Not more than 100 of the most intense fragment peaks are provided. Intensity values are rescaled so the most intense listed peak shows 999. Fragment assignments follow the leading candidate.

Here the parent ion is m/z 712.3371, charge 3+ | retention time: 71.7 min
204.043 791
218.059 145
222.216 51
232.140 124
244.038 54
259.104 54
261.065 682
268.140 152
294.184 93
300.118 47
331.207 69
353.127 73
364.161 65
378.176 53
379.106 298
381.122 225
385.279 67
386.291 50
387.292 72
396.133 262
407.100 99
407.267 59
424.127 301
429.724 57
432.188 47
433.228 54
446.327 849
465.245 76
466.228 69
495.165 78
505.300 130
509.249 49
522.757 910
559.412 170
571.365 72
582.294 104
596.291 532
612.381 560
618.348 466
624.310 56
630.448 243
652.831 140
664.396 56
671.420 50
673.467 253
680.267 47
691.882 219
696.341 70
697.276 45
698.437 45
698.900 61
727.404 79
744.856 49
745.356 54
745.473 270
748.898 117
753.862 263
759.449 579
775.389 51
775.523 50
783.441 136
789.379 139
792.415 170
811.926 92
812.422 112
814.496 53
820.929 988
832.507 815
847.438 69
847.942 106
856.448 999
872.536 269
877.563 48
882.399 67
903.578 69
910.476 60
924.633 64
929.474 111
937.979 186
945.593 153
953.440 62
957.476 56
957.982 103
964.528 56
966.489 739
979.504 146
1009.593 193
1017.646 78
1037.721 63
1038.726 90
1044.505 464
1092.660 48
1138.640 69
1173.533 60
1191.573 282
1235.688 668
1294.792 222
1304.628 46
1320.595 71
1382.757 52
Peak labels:
232.140: y2
331.207: y3
612.381: y6
759.449: y7
872.536: y8
1009.593: y9
505.300: y9²⁺
1138.640: y10
1235.688: y11
618.348: y11²⁺
1382.757: y12
691.882: y12²⁺
748.898: y13²⁺
792.415: y14²⁺
820.929: y15²⁺
856.448: y16²⁺
937.979: y17²⁺
966.489: y18²⁺
204.043: b1
261.065: b2
424.127: b3
495.165: b4
811.926: y15-H2O²⁺
812.422: y15-NH3²⁺
847.438: y16-H2O²⁺
847.942: y16-NH3²⁺
929.474: y17-NH3²⁺
957.476: y18-H2O²⁺
957.982: y18-NH3²⁺
680.267: b12-NH3²⁺
396.133: a3
259.104: int(GSN)
364.161: int(PEH)
624.310: int(PEHIF)
Interpretation: [Carbamyl]-C[Carbamidomethyl]GYAGSNFPEHIFPALVGR (confidence 0.90)
Mods: carbamylation on the N-terminus and carbamidomethylation on C1; Molecular formula: C96H139N27O27S; Monoisotopic mass: 2134.0054 Da; Mass error: -7.5 ppm; Cleavages seen: 15 of 18; From protein: Actin-related protein 2 (ACTR2, P61160); Location: 20-38; Species: Homo sapiens; Measured neutral mass: 2133.989 Da

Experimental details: The specimen is from Homo sapiens. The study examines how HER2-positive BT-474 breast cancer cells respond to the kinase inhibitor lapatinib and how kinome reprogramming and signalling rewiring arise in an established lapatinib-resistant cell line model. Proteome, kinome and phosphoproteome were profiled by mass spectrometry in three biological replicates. Experimental condition: strain: BT-474; material: cultured breast cancer cells; extract: full proteome, hydrophilic strong anion exchange fractionation; fraction: 9. The peptides come from proteins digested with trypsin. Fragmentation = HCD.